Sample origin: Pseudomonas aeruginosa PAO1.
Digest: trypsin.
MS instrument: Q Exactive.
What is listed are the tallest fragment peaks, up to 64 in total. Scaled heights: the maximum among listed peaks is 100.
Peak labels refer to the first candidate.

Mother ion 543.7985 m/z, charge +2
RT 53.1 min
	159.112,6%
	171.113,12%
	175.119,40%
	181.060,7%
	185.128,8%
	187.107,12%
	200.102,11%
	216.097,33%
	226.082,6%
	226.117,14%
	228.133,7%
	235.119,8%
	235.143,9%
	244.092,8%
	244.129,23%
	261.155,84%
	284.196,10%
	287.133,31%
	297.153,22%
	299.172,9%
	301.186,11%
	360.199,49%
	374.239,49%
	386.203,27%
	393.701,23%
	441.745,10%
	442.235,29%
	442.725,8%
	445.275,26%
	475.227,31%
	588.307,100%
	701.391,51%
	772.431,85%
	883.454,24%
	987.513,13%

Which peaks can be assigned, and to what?
175.119 = y1, 360.199 = y3, 475.227 = y4, 588.307 = y5, 701.391 = y6, 772.431 = y7, 987.513 = y9, 187.107 = b2, 386.203 = b4, 883.454 = y8-NH3, 441.745 = y8-H2O^2, 442.235 = y8-NH3^2, 297.153 = b3-H2O, 159.112 = a2, 185.128 = AI internal, 200.102 = QA internal, 216.097 = SQ internal, 287.133 = SQA internal

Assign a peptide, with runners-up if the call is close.
1. VSQAIIDNAR (firm, 99%)

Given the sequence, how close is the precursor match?
The expected m/z is 543.7987, making the error -0.4 ppm.